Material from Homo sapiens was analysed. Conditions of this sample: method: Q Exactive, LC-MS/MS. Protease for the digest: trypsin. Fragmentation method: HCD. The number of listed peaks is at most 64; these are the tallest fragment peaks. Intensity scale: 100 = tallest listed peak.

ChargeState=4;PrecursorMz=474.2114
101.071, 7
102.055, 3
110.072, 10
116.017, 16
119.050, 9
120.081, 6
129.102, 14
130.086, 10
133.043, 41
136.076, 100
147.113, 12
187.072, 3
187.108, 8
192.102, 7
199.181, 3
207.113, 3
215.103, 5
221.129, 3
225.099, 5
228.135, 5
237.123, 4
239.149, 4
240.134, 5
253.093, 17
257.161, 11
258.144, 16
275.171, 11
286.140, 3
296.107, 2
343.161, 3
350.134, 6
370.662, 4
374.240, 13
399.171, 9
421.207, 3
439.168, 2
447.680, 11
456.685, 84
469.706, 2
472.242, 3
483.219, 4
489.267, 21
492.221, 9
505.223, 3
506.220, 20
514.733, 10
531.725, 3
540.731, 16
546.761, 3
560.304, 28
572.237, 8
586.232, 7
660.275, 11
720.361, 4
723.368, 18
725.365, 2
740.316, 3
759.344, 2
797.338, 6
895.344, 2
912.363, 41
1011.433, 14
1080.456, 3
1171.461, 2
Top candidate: DHMREAGDVC[Carbamidomethyl]YADVQK
How sure: near certain, 99%
Modified residues: carbamidomethylation on C10; Chemical formula: C77H120N24O28S2; Mass error: +1.0 ppm; Protein match: Serine/arginine-rich splicing factor 9 (SRSF9, Q13242); Taxon: Homo sapiens
Matched peaks: 101.071 -> imm. Q | 102.055 -> imm. E | 110.072 -> imm. H | 129.102 -> y1-H2O+ | 130.086 -> y1-NH3+ | 133.043 -> imm. C(cam) | 136.076 -> imm. Y | 147.113 -> y1+ | 187.072 -> internal-AD | 187.108 -> internal-DV-CO | 215.103 -> internal-DV | 225.099 -> a2+ | 228.135 -> internal-VQ | 253.093 -> b2+ | 257.161 -> y2-H2O+ | 258.144 -> y2-NH3+ | 275.171 -> y2+ | 286.140 -> internal-ADV | 343.161 -> internal-DVQ | 350.134 -> internal-YAD | 370.662 -> b6++ | 374.240 -> y3+ | 399.171 -> b7++ | 447.680 -> b8-H2O++ | 456.685 -> b8++ | 469.706 -> precursor-H2O++++ | 472.242 -> y4-NH3+ | 483.219 -> y8-NH3++ | 489.267 -> y4+ | 506.220 -> b9++ | 560.304 -> y5+ | 586.232 -> b10++ | 723.368 -> y6+ | 740.316 -> b6+ | 797.338 -> b7+ | 895.344 -> b8-NH3+ | 912.363 -> b8+ | 1011.433 -> b9+ | 1171.461 -> b10+